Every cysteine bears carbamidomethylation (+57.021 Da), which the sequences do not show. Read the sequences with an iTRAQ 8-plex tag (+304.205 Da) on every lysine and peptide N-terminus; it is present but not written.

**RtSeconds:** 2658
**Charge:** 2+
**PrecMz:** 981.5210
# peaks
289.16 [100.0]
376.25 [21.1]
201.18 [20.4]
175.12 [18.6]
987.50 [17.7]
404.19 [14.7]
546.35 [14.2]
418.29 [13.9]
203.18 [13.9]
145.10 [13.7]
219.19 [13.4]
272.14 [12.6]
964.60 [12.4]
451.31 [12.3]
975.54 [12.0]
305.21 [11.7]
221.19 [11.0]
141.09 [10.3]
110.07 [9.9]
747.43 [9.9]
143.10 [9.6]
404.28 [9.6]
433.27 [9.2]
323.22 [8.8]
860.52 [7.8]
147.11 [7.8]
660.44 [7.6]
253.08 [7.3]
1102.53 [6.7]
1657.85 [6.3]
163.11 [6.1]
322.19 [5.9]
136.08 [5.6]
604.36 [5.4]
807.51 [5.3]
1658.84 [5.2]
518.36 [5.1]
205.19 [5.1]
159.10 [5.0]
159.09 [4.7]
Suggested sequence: AGLSNIN[Deamidated]GQLWVN[Deamidated]NR
Estimated confidence: 99%
Close rivals: none
Modified residues: deamidation on N7 and deamidation on N13 | Formula: C78[13C]7H136N25[15N]O27 | Monoisotopic mass: 1961.0273 Da | From protein: Cytochrome P450 2L1 (C7M84_006580, A0A423TEI5) | Protein positions: 106-120 | Protein's organism: Penaeus vannamei | Neutral mass: 1961.027 Da
Explained peaks: [(159.09, "Imm-W"), (175.12, "y1"), (272.14, "y2-NH3"), (289.16, "y2"), (376.25, "b1"), (404.19, "y3"), (433.27, "b2"), (518.36, "a3"), (546.35, "b3"), (747.43, "b5"), (860.52, "b6"), (975.54, "b7"), (987.50, "y8"), (1102.53, "y9")]

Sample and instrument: The sample is from Penaeus vannamei. Conditions of this sample: material: hepatopancreas; treatment: white spot syndrome virus infection; time: 12 h post infection. Digestion was done with trypsin. Mass spectrometer used: Q Exactive HF.